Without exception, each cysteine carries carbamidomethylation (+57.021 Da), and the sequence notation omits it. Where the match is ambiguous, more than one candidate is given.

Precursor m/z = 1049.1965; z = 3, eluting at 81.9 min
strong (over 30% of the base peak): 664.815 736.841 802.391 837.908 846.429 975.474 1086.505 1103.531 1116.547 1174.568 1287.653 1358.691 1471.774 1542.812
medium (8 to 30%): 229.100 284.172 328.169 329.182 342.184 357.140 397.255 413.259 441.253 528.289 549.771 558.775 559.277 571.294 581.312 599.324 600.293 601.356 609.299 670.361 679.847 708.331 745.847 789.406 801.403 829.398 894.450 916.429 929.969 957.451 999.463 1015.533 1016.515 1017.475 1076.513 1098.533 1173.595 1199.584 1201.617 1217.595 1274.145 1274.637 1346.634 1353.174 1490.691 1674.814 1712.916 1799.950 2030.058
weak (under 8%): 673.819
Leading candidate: PVMLSAAMDTVTESGLAIALAQEGGMGFIHK (confidence 0.70)
Measured neutral mass: 3144.568 Da
Assigned peaks:
1358.691 → y13
1174.568 → y11
1287.653 → y12
846.429 → y8
975.474 → y9
1103.531 → y10
1471.774 → y14
1116.547 → b11
1542.812 → y15
1086.505 → y10-NH3
284.172 → y2
1017.475 → b10
328.169 → b3
670.361 → b7
1490.691 → b15
441.253 → b4
916.429 → b9
1274.637 → y25++ iso1
1098.533 → b11-H2O
789.406 → y7
999.463 → b10-H2O
801.403 → b8
1799.950 → y18
1353.174 → y27++
1712.916 → y17
1199.584 → b12-H2O
413.259 → a4
599.324 → b6
2030.058 → y20
528.289 → b5
397.255 → y3
329.182 → internal-SGLA
679.847 → y13++
829.398 → y8-NH3
1346.634 → b13
1217.595 → b12
1274.145 → y25++
1674.814 → b17
581.312 → b6-H2O
1015.533 → y20++

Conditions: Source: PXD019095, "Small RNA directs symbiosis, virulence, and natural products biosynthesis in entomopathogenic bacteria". Origin (species): Photorhabdus laumondii. Cell pellets lysed in deoxycholate buffer, reduced with TCEP, alkylated with chloroacetamide, trypsin digested, desalted on C18 spin columns; nanoLC C18 30 min gradient on Q Exactive Plus, label-free quantification. Protease used: trypsin.